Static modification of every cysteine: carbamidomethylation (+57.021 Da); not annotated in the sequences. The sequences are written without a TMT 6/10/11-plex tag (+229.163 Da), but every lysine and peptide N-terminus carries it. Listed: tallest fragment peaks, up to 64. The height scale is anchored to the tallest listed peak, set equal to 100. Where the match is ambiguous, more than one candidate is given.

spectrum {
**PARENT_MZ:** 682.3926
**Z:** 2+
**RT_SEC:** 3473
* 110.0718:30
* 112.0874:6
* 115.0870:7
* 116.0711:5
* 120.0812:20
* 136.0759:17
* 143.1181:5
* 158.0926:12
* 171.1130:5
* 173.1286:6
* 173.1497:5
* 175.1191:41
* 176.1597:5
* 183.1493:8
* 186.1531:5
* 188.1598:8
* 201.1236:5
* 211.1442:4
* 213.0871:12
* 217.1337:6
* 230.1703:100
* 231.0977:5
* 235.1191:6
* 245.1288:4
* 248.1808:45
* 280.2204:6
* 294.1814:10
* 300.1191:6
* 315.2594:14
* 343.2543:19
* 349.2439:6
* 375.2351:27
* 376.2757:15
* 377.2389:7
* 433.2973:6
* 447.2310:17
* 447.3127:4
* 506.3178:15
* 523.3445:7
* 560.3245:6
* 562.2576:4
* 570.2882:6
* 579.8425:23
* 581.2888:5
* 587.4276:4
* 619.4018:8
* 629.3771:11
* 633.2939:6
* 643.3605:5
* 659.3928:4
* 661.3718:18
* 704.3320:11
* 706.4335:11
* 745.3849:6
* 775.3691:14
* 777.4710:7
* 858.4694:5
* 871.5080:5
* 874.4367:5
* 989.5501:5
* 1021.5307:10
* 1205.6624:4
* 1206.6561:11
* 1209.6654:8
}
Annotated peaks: R-NH3 immonium (112.09) | Y immonium (136.08) | y1-NH3 (158.09) | y1 (175.12) | intact tag (230.17) | internal PDS (300.12) | a1 (315.26) | b1 (343.25) | y3 (375.24) | b2 (506.32) | y5-NH3 (570.29) | b3 (619.40) | b4 (706.43) | y7 (745.38) | b5 (777.47) | y8 (858.47) | b7 (989.55) | y9 (1021.53)
Sequence: LYISAPDSLR [firm, 99%]
Modifications: only the fixed ones; Molecular formula: C59[13C]4H103N14[15N]O18; Calculated monoisotopic mass: 1362.7710 Da; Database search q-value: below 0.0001; Taxon: Synechococcus sp.; Neutral mass: 1362.771 Da; Residues whose order the peaks leave open: P6-D7, S8-L9

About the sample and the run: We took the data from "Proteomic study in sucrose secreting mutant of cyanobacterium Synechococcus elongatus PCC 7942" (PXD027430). The sample derives from Synechococcus elongatus PCC 7942 = FACHB-805. The sample: strain: PCC 7942. Digestion enzyme: trypsin. The instrument used was Q Exactive HF.